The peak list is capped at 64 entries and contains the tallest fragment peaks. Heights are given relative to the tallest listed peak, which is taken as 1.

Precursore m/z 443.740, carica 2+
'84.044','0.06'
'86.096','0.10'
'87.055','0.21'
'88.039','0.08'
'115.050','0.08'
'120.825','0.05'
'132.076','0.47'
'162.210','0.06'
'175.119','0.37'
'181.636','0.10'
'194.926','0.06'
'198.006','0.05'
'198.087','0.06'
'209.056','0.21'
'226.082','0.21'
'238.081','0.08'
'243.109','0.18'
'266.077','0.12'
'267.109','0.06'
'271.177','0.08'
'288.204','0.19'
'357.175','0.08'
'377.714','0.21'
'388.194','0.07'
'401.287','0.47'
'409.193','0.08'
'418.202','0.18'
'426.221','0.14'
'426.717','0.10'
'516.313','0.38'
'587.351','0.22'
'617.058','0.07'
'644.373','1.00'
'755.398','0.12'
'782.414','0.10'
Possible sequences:
1) NQGADLIR - near certain, 99%
Elemental formula: C36H63N13O13
Intensity explained: 65%
Bond coverage: 6 of 7
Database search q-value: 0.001
Precursor neutral mass: 885.465 Da
Peptide ends: one end was not made by the enzyme
Order not shown by the fragments: N1-Q2
Annotation:
y6: 644.37
y3: 401.29
y4: 516.31
y1: 175.12
y5: 587.35
a1: 87.06
b2-NH3: 226.08
y7-H2O^2: 377.71
y2: 288.20
b2: 243.11
y7-NH3: 755.40
immonium L/I: 86.10
internal GADL: 357.18
y2-NH3: 271.18
immonium D: 88.04
immonium Q-NH3: 84.04

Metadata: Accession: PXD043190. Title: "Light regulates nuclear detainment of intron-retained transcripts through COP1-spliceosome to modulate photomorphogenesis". Sample source (organism): Arabidopsis thaliana. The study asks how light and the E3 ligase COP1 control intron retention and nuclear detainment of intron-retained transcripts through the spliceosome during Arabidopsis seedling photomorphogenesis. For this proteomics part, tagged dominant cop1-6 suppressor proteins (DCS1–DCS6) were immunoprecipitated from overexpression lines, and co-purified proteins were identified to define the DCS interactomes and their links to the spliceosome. Sample conditions: genotype: DCS2 overexpression (YFP tag); treatment: immunoprecipitation bait DCS2 (YFP tag). Proteins were digested with trypsin. Instrument: Orbitrap Fusion, HCD.